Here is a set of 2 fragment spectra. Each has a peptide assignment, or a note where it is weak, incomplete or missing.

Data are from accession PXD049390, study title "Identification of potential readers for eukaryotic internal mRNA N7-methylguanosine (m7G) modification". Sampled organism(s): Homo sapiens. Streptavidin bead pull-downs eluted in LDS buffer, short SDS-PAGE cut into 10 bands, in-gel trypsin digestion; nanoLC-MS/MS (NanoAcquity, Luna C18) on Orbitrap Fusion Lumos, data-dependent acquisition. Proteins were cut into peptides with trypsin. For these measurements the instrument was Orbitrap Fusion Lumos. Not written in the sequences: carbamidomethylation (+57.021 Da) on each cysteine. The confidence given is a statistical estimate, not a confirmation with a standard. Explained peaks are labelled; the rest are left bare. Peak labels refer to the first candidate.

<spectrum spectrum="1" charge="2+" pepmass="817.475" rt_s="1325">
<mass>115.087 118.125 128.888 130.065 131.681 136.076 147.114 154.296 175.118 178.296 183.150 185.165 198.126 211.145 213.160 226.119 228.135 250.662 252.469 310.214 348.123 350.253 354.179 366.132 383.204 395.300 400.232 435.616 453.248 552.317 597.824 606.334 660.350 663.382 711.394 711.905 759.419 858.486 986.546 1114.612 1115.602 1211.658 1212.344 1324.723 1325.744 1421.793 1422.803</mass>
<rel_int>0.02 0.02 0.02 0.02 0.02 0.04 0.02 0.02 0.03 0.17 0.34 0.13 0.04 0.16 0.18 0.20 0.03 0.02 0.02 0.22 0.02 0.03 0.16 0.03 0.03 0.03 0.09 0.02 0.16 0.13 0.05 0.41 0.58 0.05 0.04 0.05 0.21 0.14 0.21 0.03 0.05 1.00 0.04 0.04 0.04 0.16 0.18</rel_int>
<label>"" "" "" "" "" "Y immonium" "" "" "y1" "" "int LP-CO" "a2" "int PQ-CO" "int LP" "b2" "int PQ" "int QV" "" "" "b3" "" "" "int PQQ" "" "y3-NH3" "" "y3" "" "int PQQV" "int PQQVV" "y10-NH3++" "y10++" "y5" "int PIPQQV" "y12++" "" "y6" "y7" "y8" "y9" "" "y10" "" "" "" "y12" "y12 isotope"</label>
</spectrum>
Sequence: VLPIPQQVVPYPQR
Estimated confidence: 99%
Intensity explained: 88% | Cleavages seen: 10 of 13 | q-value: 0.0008 | Taxon: Homo sapiens | Neutral mass: 1632.935 Da

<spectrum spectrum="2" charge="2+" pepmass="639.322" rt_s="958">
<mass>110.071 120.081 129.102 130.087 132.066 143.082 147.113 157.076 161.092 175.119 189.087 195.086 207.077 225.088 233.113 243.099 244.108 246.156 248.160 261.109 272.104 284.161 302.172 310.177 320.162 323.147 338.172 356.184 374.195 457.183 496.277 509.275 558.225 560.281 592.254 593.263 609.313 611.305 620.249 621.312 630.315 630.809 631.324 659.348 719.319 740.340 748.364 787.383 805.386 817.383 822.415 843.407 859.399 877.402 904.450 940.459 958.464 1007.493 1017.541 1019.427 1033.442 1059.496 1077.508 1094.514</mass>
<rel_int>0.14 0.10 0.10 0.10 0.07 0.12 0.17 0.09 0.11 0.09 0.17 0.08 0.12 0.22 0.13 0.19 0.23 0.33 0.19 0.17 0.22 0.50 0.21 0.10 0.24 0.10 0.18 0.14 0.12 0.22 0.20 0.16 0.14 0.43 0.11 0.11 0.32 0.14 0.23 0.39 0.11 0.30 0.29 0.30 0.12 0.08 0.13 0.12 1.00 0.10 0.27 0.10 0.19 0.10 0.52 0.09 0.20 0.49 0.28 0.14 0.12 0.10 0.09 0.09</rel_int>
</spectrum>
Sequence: unknown
Neutral mass: 1276.629 Da